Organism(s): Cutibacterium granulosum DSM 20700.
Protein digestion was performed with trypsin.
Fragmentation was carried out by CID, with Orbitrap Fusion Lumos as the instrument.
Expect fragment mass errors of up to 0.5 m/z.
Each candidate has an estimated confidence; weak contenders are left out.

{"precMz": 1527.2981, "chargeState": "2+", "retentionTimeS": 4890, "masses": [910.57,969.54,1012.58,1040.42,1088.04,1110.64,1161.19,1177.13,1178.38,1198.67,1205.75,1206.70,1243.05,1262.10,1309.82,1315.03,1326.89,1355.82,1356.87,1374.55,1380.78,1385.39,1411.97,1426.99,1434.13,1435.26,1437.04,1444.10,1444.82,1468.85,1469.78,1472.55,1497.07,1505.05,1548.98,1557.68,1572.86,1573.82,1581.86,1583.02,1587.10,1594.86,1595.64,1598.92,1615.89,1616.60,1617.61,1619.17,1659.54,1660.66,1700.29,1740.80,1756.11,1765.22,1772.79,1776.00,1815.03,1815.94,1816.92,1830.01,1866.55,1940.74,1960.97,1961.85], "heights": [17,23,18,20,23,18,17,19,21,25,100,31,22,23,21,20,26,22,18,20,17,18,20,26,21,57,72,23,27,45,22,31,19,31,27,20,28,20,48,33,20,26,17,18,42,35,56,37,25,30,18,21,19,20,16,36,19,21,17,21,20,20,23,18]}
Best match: GMASLAAALDPDLFVIGGGVSAAGDLLLDPAR
Probability: 90%
Lower-ranked matches: none
Modifications: none | Formula: C135H221N35O43S | Precursor error: -2.8 ppm | Share of listed intensity explained: 20% | Bond coverage: 6 of 31 | Observed mass: 3052.582 Da | Residues the ladder does not order: G1-V15, G18-V20, S21-A22, G24-R32
Labelled peaks: {"y_9": 969.54, "y_10": 1040.42, "y_12": 1198.67, "b_14-18": 1355.82, "b_14-18 M+1": 1356.87, "y_15": 1411.97, "a_15": 1444.82, "y_16": 1468.85, "y_16 M+1": 1469.78, "b_15": 1472.55, "y_17": 1581.86, "y_17 M+1": 1583.02}